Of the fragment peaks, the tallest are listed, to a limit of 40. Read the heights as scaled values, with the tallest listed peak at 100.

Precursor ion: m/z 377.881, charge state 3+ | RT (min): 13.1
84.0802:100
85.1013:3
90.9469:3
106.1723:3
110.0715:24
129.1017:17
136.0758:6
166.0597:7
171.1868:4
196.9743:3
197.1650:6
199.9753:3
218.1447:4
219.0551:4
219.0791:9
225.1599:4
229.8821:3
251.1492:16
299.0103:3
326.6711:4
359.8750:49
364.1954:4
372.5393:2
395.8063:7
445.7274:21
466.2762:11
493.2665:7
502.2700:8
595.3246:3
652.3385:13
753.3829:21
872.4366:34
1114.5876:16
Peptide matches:
- KIHTGEKRY (prob. 99%)
Calculated monoisotopic mass: 1130.6196 Da; Matched intensity: 60%; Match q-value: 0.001; Protein: Zinc finger protein 1 homolog (ZFP1, Q6P2D0); Protein positions: 316-324; Species: Homo sapiens; Measured neutral mass: 1130.621 Da; Residues the ladder does not order: K7-Y9
Annotation:
ion	m/z
imm(K-NH3)	84.0802
imm(H)	110.0715
imm(Y)	136.0758
b2-NH3+	225.1599
y5++	326.6711
y7++	445.7274
y3+	466.2762
y8-H2O++	493.2665
y8++	502.2700
y4+	595.3246
y5+	652.3385
y6+	753.3829
y7-H2O+	872.4366

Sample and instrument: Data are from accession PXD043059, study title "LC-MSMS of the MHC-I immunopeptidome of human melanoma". The material is from Homo sapiens. Sample conditions: extract: MHC class I immunoprecipitated peptides. The peptides were measured without protease digestion. The instrument was orbitrap.